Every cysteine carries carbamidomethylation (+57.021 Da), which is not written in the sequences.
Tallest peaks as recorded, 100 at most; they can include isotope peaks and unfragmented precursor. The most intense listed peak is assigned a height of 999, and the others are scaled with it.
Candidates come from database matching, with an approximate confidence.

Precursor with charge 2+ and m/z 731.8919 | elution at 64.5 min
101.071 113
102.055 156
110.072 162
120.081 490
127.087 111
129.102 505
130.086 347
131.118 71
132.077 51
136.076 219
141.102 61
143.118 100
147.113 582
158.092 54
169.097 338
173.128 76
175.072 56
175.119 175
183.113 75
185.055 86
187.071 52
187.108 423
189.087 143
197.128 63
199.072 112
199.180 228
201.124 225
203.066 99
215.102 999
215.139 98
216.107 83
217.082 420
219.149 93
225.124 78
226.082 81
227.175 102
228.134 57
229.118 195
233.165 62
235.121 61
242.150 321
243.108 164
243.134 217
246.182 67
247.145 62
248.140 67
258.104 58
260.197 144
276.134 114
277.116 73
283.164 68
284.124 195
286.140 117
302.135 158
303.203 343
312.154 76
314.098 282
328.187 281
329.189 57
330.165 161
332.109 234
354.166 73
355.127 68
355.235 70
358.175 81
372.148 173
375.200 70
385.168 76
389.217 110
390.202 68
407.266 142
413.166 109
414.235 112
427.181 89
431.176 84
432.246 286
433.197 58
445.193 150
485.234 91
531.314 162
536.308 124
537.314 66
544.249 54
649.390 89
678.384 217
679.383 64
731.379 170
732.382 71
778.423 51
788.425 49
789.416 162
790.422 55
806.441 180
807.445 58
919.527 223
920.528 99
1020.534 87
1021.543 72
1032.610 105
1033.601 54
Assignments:
215.102,b2
147.113,y1
129.102,y1-18
120.081,imm(F)
187.108,a2
130.086,y1-17
303.203,y3
432.246,y4
314.098,int. DSE-18
332.109,int. DSE
919.527,y8
678.384,y6
284.124,b3-18
806.441,y7
789.416,y7-17
531.314,y5
330.165,int. SEL
302.135,b3
102.055,imm(E)
445.193,int. DSEL
286.140,int. VEG
101.071,imm(Q)
414.235,y4-18
389.217,int. LQF
413.166,b4-18
1032.610,y9
920.528,y8+i
431.176,b4
216.107,b2+i
312.154,int. SEL-18
355.235,int. LLQ
375.200,int. QFV
246.182,y2
679.383,y6+i
807.445,y7+i
790.422,y7-17+i
788.425,y7-18
Peptide call: VDSELLQFVEGVK [99%]
Modifications: none | Chemical formula: C66H107N15O22 | Share of listed intensity explained: 52% | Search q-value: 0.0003
Probable co-eluting peptide: VDLLNQEIEFLK (2+), giving y2 260.197, b3 328.187, y3 407.266, y4 536.308, y5 649.390, y8 1020.534

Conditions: Digested with trypsin. Which fragmentation method? HCD.